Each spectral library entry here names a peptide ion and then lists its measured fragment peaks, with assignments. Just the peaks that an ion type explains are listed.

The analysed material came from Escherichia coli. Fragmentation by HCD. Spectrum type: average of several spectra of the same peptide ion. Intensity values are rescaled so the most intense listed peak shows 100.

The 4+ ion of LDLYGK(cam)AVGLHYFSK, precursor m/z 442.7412
129.102|49 [y_1-H2O]
130.086|21 [y_1-NH3]
136.076|63 [imm(Y)]
147.113|24 [y_1]
201.124|100 [a_2]
229.118|17 [b_2]
234.145|20 [y_2]
341.172|13 [y_5^2+]
381.213|16 [y_3]
544.277|20 [y_4]
681.335|13 [y_5]
851.442|12 [y_7]
Certainty: 90%
Lower-ranked matches: (cam)-LDLYGKAVGLHYFSK, 5%